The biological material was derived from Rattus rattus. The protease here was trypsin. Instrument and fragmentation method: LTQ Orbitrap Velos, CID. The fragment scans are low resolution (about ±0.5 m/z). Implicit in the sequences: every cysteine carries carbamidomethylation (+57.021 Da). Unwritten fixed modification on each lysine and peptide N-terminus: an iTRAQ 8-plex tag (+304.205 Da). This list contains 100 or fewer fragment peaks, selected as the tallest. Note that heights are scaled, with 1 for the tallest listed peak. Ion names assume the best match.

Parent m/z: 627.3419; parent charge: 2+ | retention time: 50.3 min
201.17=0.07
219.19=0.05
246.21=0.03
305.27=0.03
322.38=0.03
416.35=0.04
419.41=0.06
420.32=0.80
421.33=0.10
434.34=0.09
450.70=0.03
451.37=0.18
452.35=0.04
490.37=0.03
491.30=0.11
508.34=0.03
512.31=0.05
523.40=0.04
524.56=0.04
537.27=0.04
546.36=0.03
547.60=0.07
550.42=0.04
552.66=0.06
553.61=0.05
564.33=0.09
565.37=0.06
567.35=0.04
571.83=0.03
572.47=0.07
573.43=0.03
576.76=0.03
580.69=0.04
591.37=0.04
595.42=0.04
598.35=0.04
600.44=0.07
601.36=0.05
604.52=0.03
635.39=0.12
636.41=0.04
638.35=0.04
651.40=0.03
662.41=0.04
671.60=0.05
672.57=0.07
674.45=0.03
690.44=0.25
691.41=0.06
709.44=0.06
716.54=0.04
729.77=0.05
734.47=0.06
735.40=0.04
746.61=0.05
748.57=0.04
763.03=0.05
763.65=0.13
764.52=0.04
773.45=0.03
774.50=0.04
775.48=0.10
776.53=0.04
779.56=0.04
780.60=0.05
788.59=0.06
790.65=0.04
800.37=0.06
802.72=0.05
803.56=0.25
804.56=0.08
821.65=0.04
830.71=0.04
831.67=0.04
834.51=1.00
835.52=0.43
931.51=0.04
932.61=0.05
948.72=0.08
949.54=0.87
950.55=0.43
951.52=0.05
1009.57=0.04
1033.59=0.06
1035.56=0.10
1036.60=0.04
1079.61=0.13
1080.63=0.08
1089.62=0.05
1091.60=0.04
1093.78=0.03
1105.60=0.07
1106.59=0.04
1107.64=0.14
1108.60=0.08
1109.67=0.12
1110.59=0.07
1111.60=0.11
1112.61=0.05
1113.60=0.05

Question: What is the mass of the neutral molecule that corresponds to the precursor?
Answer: 1252.669 Da, calculated as (m/z − 1.00728) × 2.

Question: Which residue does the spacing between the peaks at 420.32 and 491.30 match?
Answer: It works out to 70.98, which fits alanine (A) (residue mass 71.04).

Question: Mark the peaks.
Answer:
451.37 → y3+ +FER
564.33 → y4+ +I
635.39 → y5+ +A
763.65 → y6+ +Q
834.51 → y7+ +A
420.32 → b1+ +D
491.30 → b2+ +A
690.44 → b4+ +QA
803.56 → b5+ +I
1079.61 → b7+ +FE
434.34 → y3-NH3+
546.36 → y4-H2O+
932.61 → b6-H2O+
591.37 → a3+
775.48 → a5+
421.33 → b1+ isotope
452.35 → y3+ isotope
636.41 → y5+ isotope
691.41 → b4+ isotope
764.52 → y6+ isotope
804.56 → b5+ isotope
835.52 → y7+ isotope
1080.63 → b7+ isotope

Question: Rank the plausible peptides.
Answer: DAQAIFER
Match probability: 0.99

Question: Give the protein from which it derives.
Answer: Zinc finger protein 183 (Rnf113a2, A0A8I5ZN54, Rattus norvegicus), residues 129 to 136.

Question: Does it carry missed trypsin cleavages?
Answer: None present.